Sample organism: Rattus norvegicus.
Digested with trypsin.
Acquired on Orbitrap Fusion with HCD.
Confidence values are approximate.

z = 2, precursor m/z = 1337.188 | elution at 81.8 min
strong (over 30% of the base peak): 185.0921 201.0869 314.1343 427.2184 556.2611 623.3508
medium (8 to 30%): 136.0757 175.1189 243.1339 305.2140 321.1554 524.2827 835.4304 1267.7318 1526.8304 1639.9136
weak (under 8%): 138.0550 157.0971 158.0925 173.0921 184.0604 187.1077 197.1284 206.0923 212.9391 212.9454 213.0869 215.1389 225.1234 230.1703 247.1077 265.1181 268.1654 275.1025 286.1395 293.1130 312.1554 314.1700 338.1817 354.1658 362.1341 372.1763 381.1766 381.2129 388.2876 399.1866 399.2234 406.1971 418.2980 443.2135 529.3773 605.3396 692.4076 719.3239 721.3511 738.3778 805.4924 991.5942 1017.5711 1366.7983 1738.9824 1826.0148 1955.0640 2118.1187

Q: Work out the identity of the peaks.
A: 314.13 -> b3, 623.35 -> y5, 201.09 -> int(AE), 427.22 -> b4, 185.09 -> b2, 556.26 -> b5, 835.43 -> y7, 243.13 -> int(EL), 175.12 -> y1, 1639.91 -> y11, 136.08 -> immonium Y, 1526.83 -> y10, 1267.73 -> y8, 305.21 -> cleaved tag, 524.28 -> y4, 321.16 -> y2-17, 399.22 -> a4, 719.32 -> b6, 293.11 -> int(EY), 1826.01 -> y13, 372.18 -> int(ELE), 286.14 -> a3, 443.21 -> int(AELE), 1366.80 -> y9, 338.18 -> y2, 225.12 -> int(EL-18), 721.35 -> y6-17, 213.09 -> int(PD), 215.14 -> int(EL-28), 158.09 -> y1-17, 738.38 -> y6, 314.17 -> int(AEL), 805.49 -> int(LC(cam)VK(tmtpro)), 692.41 -> int(C(cam)VK(tmtpro)), 354.17 -> int(ELE-18), 1738.98 -> y12, 275.10 -> int(EY-18), 1955.06 -> y14, 312.16 -> int(PDV), 605.34 -> y5-18, 157.10 -> a2, 173.09 -> int(AE-28), 406.20 -> int(LEY), 2118.12 -> y15, 399.19 -> int(PDVS), 265.12 -> int(EY-28), 187.11 -> int(SV)

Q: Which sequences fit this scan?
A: (ac)-AAELEYESVLC(cam)VK(tmtpro)PDVSVYR
ID confidence: near certain